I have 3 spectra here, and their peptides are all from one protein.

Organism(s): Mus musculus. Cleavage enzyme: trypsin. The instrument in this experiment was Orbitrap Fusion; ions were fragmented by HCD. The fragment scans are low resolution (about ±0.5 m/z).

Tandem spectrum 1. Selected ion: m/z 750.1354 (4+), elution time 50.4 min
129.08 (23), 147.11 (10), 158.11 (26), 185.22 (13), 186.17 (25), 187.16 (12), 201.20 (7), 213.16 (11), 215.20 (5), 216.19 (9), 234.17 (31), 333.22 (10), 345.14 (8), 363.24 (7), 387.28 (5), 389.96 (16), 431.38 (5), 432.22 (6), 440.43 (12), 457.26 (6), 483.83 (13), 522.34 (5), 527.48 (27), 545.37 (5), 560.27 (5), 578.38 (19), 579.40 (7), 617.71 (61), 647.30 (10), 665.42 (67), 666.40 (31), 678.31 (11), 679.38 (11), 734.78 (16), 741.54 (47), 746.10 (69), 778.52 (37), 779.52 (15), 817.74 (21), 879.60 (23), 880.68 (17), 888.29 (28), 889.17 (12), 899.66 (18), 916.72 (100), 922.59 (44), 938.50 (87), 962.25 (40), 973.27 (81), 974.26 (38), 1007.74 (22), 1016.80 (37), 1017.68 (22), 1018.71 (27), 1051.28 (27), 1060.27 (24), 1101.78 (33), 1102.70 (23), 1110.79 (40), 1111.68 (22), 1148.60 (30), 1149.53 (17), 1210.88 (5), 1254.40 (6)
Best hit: NASTFLERNDLRIEDGISSTLSSKESK, 99%
Fragment matches: 147.11 (y1) | 234.17 (y2) | 363.24 (y3) | 578.38 (y5) | 665.42 (y6) | 333.22 (y6²⁺) | 778.52 (y7) | 389.96 (y7²⁺) | 879.60 (y8) | 440.43 (y8²⁺) | 483.83 (y9²⁺) | 527.48 (y10²⁺) | 617.71 (y17³⁺) | 938.50 (y25³⁺) | 962.25 (y26³⁺) | 186.17 (b2) | 1148.60 (b10) | 888.29 (b15²⁺) | 916.72 (b16²⁺) | 973.27 (b17²⁺) | 1016.80 (b18²⁺) | 678.31 (b18³⁺) | 1060.27 (b19²⁺) | 1110.79 (b20²⁺) | 1210.88 (b22²⁺) | 1254.40 (b23²⁺) | 922.59 (b25³⁺) | 129.08 (y1-H2O) | 216.19 (y2-H2O) | 345.14 (y3-H2O) | 560.27 (y5-H2O) | 647.30 (y6-H2O) | 1007.74 (b18-H2O²⁺) | 1051.28 (b19-H2O²⁺) | 1101.78 (b20-H2O²⁺) | 158.11 (a2) | 734.78 (y14²⁺ or b20-H2O³⁺) | 579.40 (y5 13C) | 666.40 (y6 13C) | 779.52 (y7 13C) | 1149.53 (b10 13C)

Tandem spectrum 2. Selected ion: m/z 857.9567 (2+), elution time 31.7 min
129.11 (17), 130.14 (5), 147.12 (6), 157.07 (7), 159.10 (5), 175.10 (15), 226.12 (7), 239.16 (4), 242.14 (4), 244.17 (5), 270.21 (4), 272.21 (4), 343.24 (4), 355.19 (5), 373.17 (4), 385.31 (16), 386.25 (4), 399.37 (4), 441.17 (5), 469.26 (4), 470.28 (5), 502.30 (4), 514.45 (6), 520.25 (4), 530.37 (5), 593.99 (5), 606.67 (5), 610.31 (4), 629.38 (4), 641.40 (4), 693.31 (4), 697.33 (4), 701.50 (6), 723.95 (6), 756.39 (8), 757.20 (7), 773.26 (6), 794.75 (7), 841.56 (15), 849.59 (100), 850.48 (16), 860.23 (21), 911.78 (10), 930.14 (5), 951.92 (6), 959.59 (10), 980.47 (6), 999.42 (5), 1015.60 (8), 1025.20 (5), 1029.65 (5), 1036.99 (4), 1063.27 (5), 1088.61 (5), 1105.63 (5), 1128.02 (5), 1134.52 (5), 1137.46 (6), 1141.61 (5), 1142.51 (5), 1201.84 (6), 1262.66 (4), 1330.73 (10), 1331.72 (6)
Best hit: RLDELEEATKNLQR, 99%
Fragment matches: 175.10 (y1) | 530.37 (y4) | 959.59 (y8) | 1088.61 (y9) | 1201.84 (y10) | 1330.73 (y11) | 270.21 (b2) | 385.31 (b3) | 514.45 (b4) | 756.39 (b6) | 157.07 (y1-H2O) | 399.37 (y3-NH3) | 610.31 (b5-NH3) | 129.11 (a1) | 242.14 (a2) | 386.25 (b3 13C) | 1331.72 (y11 13C)

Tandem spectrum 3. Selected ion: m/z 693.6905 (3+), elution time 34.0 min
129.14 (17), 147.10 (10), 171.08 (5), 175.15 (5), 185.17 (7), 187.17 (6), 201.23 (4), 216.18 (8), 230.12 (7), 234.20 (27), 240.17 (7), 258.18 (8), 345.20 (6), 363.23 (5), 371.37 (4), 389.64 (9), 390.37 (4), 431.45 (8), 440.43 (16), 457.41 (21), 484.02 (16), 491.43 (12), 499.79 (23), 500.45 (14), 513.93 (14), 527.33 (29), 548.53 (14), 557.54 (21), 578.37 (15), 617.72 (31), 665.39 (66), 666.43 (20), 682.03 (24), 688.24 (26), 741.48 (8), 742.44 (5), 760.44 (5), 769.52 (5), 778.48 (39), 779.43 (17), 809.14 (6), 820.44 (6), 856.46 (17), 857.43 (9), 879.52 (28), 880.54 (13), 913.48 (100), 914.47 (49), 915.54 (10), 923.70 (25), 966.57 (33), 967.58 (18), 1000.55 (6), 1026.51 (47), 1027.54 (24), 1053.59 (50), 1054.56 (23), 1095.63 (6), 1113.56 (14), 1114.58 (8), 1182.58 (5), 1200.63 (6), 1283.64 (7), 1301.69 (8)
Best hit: NDLRIEDGISSTLSSKESK, 99%
Fragment matches: 147.10 (y1) | 234.20 (y2) | 363.23 (y3) | 491.43 (y4) | 578.37 (y5) | 665.39 (y6) | 778.48 (y7) | 879.52 (y8) | 440.43 (y8²⁺) | 966.57 (y9) | 484.02 (y9²⁺) | 1053.59 (y10) | 527.33 (y10²⁺) | 617.72 (y17³⁺) | 230.12 (b2) | 741.48 (b6) | 371.37 (b6²⁺) | 856.46 (b7) | 913.48 (b8) | 457.41 (b8²⁺) | 1026.51 (b9) | 513.93 (b9²⁺) | 1113.56 (b10) | 557.54 (b10²⁺) | 1200.63 (b11) | 1301.69 (b12) | 923.70 (b17²⁺) | 129.14 (y1-H2O) | 216.18 (y2-H2O) | 345.20 (y3-H2O) | 760.44 (y7-H2O) | 1095.63 (b10-H2O) | 548.53 (b10-H2O²⁺) | 1182.58 (b11-H2O) | 1283.64 (b12-H2O) | 389.64 (y11³⁺ or y7²⁺) | 666.43 (y6 13C) | 779.43 (y7 13C) | 857.43 (b7 13C) | 880.54 (y8 13C) | 914.47 (b8 13C) | 967.58 (y9 13C) | 1027.54 (b9 13C) | 1054.56 (y10 13C) | 1114.58 (b10 13C)

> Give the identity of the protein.
Leucine zipper protein 1 (Luzp1, Q8R4U7).

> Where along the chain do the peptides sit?
RLDELEEATKNLQR (26-39), NASTFLERNDLRIEDGISSTLSSKESK (231-257), NDLRIEDGISSTLSSKESK (239-257).

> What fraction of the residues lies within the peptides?
Sequence coverage is 4% (41 of 1068 residues).